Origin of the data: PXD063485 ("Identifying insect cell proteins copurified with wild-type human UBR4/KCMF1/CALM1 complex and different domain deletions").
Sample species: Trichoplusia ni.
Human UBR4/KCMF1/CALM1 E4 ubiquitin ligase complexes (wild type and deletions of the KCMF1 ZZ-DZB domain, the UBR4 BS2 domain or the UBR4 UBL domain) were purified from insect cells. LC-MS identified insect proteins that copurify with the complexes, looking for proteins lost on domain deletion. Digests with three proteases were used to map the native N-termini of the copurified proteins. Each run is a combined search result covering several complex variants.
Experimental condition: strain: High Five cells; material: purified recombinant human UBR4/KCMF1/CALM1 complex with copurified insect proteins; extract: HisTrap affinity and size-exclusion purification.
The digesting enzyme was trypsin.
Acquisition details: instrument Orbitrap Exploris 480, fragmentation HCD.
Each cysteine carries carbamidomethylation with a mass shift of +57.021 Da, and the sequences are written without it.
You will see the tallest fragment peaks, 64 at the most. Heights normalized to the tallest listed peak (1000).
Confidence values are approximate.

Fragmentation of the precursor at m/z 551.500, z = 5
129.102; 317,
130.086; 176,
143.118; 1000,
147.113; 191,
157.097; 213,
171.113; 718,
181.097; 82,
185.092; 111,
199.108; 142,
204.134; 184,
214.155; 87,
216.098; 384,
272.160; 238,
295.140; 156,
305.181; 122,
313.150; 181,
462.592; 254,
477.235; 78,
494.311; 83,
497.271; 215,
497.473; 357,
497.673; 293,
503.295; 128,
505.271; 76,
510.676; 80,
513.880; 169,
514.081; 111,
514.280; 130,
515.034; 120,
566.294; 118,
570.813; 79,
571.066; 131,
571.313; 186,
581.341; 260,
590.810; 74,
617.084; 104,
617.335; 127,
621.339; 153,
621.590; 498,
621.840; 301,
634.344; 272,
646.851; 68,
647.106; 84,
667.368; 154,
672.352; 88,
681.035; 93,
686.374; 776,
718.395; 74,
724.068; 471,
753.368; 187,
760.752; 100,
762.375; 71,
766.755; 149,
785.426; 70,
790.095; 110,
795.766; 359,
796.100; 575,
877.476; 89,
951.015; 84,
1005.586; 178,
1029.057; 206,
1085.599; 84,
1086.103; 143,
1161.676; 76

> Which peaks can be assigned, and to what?
143.118 a2, 686.374 y19^3+, 171.113 b2, 796.100 y22^3+ 13C, 724.068 y20^3+, 216.098 int(SQ), 795.766 y22^3+, 497.473 y23^5+ 13C, 129.102 y1-H2O, 497.673 y23^5+ 13C2, 634.344 y17^3+, 581.341 y11^2+, 462.592 y13^3+, 272.160 b3, 497.271 y23^5+, 157.097 int(GV), 1029.057 y19^2+, 147.113 y1, 204.134 y2, 313.150 int(PSQ), 1005.586 y9, 130.086 y1-NH3, 295.140 int(PSQ-H2O), 667.368 y18^3+, 766.755 y21^3+, 1086.103 y20^2+ 13C, 199.108 int(TP), 503.295 y9^2+, 305.181 y3, 566.294 b6-H2O, 185.092 int(PS), 951.015 y17^2+, 1085.599 y20^2+, 181.097 int(TP-H2O), 1161.676 y11

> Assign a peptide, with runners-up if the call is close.
GLTPSQIGVMLRDSHGVAQVRFVTGK
Confidence: 0.90